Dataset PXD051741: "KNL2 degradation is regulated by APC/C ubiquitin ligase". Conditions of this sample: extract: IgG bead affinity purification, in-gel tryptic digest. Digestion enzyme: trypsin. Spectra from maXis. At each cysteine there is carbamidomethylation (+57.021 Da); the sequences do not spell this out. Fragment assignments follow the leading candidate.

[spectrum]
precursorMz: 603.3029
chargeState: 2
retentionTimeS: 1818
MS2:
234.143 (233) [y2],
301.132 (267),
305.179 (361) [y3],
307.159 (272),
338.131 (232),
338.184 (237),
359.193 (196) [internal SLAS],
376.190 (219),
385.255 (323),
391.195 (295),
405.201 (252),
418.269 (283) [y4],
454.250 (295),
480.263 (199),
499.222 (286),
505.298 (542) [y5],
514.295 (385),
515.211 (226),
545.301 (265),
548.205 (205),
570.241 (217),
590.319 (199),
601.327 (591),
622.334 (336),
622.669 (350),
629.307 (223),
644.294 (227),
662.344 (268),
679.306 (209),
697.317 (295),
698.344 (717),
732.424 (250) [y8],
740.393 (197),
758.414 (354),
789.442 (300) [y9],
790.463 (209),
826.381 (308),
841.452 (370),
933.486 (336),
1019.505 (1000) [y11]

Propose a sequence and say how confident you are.
  SVDDGGGLSLASK (prob. 0.99)

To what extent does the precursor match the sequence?
The calculated value is m/z 603.3040, and the resulting error is -1.9 ppm.

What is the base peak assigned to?
m/z 1019.505 is labelled y11, which refers to the last 11 residues (DDGGGLSLASK), charge 1+.

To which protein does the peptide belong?
Vacuolar protein sorting-associated protein 54, chloroplastic (VPS54, F4JT76), residues 439 to 451 (shared; other genes: 3).

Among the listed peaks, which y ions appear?
y2, y3, y4, y5, y8, y9 and y11.